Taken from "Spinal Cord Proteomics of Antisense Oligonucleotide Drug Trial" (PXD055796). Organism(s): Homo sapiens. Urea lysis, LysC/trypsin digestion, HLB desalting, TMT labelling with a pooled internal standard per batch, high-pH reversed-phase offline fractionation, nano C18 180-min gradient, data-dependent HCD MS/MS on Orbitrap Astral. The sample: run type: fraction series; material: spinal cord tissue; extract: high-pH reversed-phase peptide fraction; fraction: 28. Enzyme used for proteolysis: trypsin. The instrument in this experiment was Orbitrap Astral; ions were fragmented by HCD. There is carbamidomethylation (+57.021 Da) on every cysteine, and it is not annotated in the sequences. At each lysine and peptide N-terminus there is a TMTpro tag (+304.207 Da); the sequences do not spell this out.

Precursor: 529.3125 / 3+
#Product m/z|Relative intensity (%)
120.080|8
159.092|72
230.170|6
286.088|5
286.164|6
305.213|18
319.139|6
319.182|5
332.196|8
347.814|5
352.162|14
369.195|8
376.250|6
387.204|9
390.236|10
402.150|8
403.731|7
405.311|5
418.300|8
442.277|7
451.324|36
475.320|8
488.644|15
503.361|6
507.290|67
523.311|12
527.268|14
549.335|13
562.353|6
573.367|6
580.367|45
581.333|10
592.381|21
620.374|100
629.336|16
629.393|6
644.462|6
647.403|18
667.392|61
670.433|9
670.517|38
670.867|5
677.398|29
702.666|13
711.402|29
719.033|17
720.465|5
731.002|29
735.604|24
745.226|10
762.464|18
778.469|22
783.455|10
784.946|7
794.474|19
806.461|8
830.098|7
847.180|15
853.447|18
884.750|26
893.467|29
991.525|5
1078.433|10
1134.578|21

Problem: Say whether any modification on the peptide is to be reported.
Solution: None to report.

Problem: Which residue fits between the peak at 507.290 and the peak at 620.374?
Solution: The match is leucine or isoleucine (L/I): gap 113.084, residue mass 113.084.

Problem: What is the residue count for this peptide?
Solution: Length: 8 residues.

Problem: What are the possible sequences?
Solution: AMLWLSEK
Probability: 99%

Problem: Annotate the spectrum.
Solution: 159.092 (immonium W), 305.213 (whole tag), 376.250 (b1+), 387.204 (internal WLS), 451.324 (y1+), 507.290 (b2+), 523.311 (prec-H2O+++), 562.353 (y2-H2O+), 580.367 (y2+), 592.381 (a3+), 620.374 (b3+), 667.392 (y3+), 762.464 (y4-H2O+), 806.461 (b4+)